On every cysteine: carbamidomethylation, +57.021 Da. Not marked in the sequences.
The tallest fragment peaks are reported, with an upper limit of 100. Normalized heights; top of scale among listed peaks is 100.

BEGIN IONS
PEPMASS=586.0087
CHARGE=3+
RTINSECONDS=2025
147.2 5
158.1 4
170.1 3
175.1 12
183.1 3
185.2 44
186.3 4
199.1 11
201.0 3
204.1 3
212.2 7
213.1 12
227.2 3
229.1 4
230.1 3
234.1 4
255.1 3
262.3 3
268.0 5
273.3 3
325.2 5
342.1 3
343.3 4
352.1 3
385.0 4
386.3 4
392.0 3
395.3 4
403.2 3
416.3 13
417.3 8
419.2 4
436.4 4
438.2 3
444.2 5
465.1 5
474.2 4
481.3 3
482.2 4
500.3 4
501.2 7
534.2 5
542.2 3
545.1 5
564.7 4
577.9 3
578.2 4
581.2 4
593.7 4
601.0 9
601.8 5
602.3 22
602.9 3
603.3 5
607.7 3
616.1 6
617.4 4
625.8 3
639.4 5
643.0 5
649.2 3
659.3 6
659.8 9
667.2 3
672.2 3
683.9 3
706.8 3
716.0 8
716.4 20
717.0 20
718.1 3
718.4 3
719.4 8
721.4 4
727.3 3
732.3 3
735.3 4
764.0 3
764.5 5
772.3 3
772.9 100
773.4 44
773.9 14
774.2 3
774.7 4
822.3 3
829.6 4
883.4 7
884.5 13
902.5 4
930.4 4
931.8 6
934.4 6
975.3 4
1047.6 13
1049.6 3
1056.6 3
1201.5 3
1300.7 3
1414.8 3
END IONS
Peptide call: VILLDRYGPLAEAVAR
Certainty: very strong, 99%
Formula: C80H134N22O22; Error: -0.0 ppm; Measured neutral mass: 1755.004 Da
Peaks accounted for:
* 772.9 = y(14)++
* 185.2 = a(2)
* 602.3 = y(11)++
* 416.3 = y(4)
* 213.1 = b(2)
* 175.1 = y(1)
* 659.8 = y(12)++
* 716.0 = y(13)++
* 883.4 = y(9)
* 229.1 = y(2)-NH3
* 930.4 = b(8)

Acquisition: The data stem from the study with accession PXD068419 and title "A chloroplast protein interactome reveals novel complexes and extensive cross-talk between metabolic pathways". organism=Chlamydomonas reinhardtii. Affinity purification-mass spectrometry of Venus-3xFLAG-tagged chloroplast proteins in Chlamydomonas reinhardtii was used to map chloroplast protein-protein interactions. Each tagged bait line was purified twice from independently grown cultures, and co-purifying proteins were identified by LC-MS/MS. Sample conditions: material: cells; genotype: expressing Venus-3xFLAG-tagged chloroplast protein; treatment: anti-FLAG affinity purification; medium: TP medium, air bubbling, 150 umol photons m-2 s-1 light; extract: FLAG pull-down eluate, in-gel tryptic digest. The digesting enzyme was trypsin. Data acquired on Orbitrap Fusion Lumos. Low-resolution MS/MS; allow 0.5 m/z on fragment masses.